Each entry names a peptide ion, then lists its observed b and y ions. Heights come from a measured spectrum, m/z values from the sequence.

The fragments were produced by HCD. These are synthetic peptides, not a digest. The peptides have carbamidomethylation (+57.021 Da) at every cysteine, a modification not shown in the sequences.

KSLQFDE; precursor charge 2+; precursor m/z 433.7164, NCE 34
peak 148.06 / 100 y1
peak 216.13 / 8 b2
peak 229.14 / 5 b4++
peak 263.09 / 43 y2
peak 329.22 / 13 b3
peak 410.16 / 5 y3
peak 457.28 / 17 b4
peak 604.35 / 7 b5
peak 719.37 / 17 b6

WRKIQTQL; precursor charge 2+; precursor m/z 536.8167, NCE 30
peak 260.16 / 20 y2
peak 343.19 / 13 b2
peak 361.21 / 10 y3
peak 407.24 / 21 b6++
peak 471.27 / 100 b7++
peak 584.37 / 29 b4
peak 712.43 / 65 b5
peak 730.45 / 17 y6
peak 813.47 / 29 b6

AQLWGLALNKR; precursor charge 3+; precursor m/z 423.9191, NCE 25
peak 175.12 / 3 y1
peak 200.10 / 44 b2
peak 265.67 / 1 y4++
peak 301.19 / 3 y5++
peak 303.21 / 1 y2
peak 313.19 / 5 b3
peak 357.73 / 3 y6++
peak 386.25 / 23 y7++
peak 417.26 / 6 y3
peak 479.29 / 62 y8++
peak 530.34 / 10 y4
peak 535.83 / 100 y9++
peak 599.86 / 5 y10++
peak 601.38 / 19 y5
peak 714.46 / 4 y6
peak 771.48 / 34 y7
peak 957.56 / 3 y8

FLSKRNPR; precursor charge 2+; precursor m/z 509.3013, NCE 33
peak 175.12 / 100 y1
peak 261.16 / 20 b2
peak 272.17 / 23 y2
peak 379.23 / 11 y6++
peak 386.21 / 20 y3
peak 435.77 / 12 y7++
peak 632.39 / 14 b5
peak 746.43 / 9 b6
peak 757.44 / 17 y6

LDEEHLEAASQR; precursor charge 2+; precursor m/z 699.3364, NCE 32
peak 175.12 / 14 y1
peak 229.12 / 22 b2
peak 303.18 / 4 y2
peak 358.16 / 14 b3
peak 390.21 / 13 y3
peak 456.24 / 67 y8++
peak 461.25 / 24 y4
peak 487.20 / 5 b4
peak 520.76 / 15 y9++
peak 532.28 / 49 y5
peak 585.28 / 27 y10++
peak 624.26 / 35 b5
peak 642.79 / 31 y11++
peak 661.33 / 100 y6
peak 737.35 / 21 b6
peak 774.41 / 98 y7
peak 866.39 / 12 b7
peak 911.47 / 43 y8
peak 937.43 / 6 b8
peak 1008.46 / 5 b9
peak 1040.51 / 12 y9
peak 1095.50 / 2 b10
peak 1169.55 / 6 y10
peak 1284.58 / 3 y11

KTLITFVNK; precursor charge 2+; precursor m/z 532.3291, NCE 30
peak 147.11 / 75 y1
peak 230.15 / 21 b2
peak 261.16 / 63 y2
peak 343.23 / 4 b3
peak 360.22 / 29 y3
peak 456.32 / 17 b4
peak 507.29 / 29 y4
peak 608.34 / 63 y5
peak 704.43 / 17 b6
peak 721.42 / 50 y6
peak 803.50 / 17 b7
peak 834.51 / 87 y7
peak 917.55 / 21 b8
peak 935.56 / 100 y8

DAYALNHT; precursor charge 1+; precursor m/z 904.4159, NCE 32
peak 187.07 / 6 b2
peak 257.12 / 81 y2
peak 350.13 / 100 b3
peak 371.17 / 51 y3
peak 421.17 / 94 b4
peak 484.25 / 19 y4
peak 534.26 / 22 b5
peak 555.29 / 19 y5
peak 648.30 / 7 b6
peak 718.35 / 8 y6
peak 785.36 / 19 b7
peak 789.39 / 6 y7

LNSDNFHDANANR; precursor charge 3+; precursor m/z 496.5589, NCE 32
peak 175.12 / 12 y1
peak 228.13 / 23 b2
peak 289.16 / 6 y2
peak 360.20 / 12 y3
peak 399.19 / 52 y7++
peak 472.72 / 23 y8++
peak 474.24 / 22 y4
peak 529.74 / 36 y9++
peak 545.28 / 56 y5
peak 587.26 / 23 y10++
peak 630.77 / 96 y11++
peak 660.31 / 100 y6
peak 687.79 / 75 y12++
peak 797.36 / 78 y7
peak 944.43 / 18 y8
peak 1058.48 / 6 y9
peak 1173.50 / 3 y10

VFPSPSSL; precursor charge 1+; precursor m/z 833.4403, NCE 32
peak 219.13 / 3 y2
peak 247.14 / 8 b2
peak 306.17 / 5 y3
peak 344.20 / 3 b3
peak 403.22 / 100 y4
peak 490.25 / 12 y5
peak 587.30 / 59 y6
peak 734.37 / 11 y7

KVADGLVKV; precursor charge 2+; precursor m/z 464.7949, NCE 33
peak 118.09 / 12 y1
peak 228.17 / 34 b2
peak 246.18 / 100 y2
peak 299.21 / 6 b3
peak 345.25 / 16 y3
peak 414.23 / 12 b4
peak 471.26 / 6 b5
peak 515.36 / 16 y5
peak 584.34 / 44 b6
peak 630.38 / 6 y6
peak 683.41 / 53 b7
peak 701.42 / 59 y7
peak 800.49 / 25 y8
peak 811.50 / 3 b8

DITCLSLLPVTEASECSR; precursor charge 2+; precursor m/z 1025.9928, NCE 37
peak 175.12 / 6 y1
peak 229.12 / 15 b2
peak 262.15 / 3 y2
peak 330.17 / 6 b3
peak 422.18 / 8 y3
peak 490.20 / 5 b4
peak 551.22 / 2 y4
peak 603.28 / 3 b5
peak 638.26 / 4 y5
peak 690.31 / 3 b6
peak 709.29 / 12 y6
peak 838.34 / 3 y7
peak 939.38 / 5 y8
peak 1038.45 / 3 y9
peak 1135.50 / 100 y10
peak 1248.59 / 23 y11
peak 1361.67 / 7 y12
peak 1448.70 / 14 y13
peak 1561.79 / 3 y14

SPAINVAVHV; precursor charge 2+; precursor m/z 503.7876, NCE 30
peak 118.09 / 10 y1
peak 185.09 / 52 b2
peak 255.15 / 100 y2
peak 256.13 / 94 b3
peak 354.21 / 21 y3
peak 369.21 / 16 b4
peak 425.25 / 33 y4
peak 445.25 / 12 b9++
peak 460.27 / 79 y9++
peak 483.26 / 7 b5
peak 524.32 / 32 y5
peak 638.36 / 60 y6
peak 653.36 / 7 b7
peak 751.45 / 38 y7
peak 752.43 / 21 b8
peak 822.48 / 50 y8

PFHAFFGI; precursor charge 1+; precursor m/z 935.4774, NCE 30
peak 245.13 / 7 b2
peak 336.19 / 9 y3
peak 382.19 / 100 b3
peak 453.22 / 96 b4
peak 600.29 / 85 b5
peak 691.36 / 28 y6
peak 747.36 / 53 b6
peak 804.38 / 26 b7
peak 838.42 / 5 y7

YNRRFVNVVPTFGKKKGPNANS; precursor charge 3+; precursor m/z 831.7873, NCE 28
peak 475.75 / 8 b7++
peak 502.23 / 11 y5
peak 525.29 / 22 b8++
peak 559.25 / 22 y6
peak 574.82 / 100 b9++
peak 673.36 / 28 y13++
peak 673.87 / 19 b11++
peak 687.34 / 11 y7
peak 747.40 / 11 b12++
peak 815.44 / 8 y8
peak 839.96 / 33 b14++
peak 904.01 / 33 b15++
peak 968.06 / 67 b16++
peak 996.57 / 17 b17++
peak 1000.55 / 6 y10
peak 1148.63 / 8 b9
peak 1345.72 / 28 y13
peak 1346.73 / 14 b11